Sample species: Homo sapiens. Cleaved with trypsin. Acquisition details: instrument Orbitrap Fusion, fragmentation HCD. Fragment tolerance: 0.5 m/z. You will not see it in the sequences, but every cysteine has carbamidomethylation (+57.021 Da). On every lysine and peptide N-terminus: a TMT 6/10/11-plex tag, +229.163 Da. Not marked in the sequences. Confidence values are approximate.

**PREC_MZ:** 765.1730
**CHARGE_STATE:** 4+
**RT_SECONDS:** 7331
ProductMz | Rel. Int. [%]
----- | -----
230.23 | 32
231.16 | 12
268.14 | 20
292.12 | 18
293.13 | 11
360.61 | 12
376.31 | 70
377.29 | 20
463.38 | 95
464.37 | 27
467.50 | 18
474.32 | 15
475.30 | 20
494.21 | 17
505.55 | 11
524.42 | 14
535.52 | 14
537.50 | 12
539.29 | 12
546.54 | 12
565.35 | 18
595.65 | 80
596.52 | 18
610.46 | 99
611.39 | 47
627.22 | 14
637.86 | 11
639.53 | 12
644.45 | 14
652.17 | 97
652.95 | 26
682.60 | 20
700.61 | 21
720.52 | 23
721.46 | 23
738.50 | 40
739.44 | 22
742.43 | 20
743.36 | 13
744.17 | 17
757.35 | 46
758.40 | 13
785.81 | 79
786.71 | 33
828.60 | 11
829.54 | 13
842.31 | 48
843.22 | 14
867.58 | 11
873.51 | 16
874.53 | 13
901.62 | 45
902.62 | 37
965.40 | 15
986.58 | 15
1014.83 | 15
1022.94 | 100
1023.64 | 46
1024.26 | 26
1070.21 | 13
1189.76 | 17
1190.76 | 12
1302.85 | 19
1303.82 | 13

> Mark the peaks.
376.31 [y1 +K], 463.38 [y2 +S], 610.46 [y3 +F], 738.50 [y4 +Q], 901.62 [y5 +Y], 565.35 [y7++ +DI], 1189.76 [b9], 595.65 [b9++], 1302.85 [b10 +L], 652.17 [b10++], 700.61 [b11++ +P], 757.35 [b12++ +L], 785.81 [b13++ +G], 842.31 [b14++ +L], 965.40 [b16++ +MD], 1022.94 [b17++ +D], 720.52 [y4-H2O], 1070.21 [b18-H2O++], 377.29 [y1 isotope], 464.37 [y2 isotope], 611.39 [y3 isotope], 739.44 [y4 isotope], 1190.76 [b9 isotope], 1303.82 [b10 isotope]

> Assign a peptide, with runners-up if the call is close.
IRPGGVHQDLPLGLMDDIYQFSK
Probability correct: 99%
Alternatives: none

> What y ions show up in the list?
y1, y2, y3, y4, y5 and y7.

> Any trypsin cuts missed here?
None present.

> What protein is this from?
NADH dehydrogenase [ubiquinone] iron-sulfur protein 2, mitochondrial (NDUFS2, O75306), residues 227 to 249.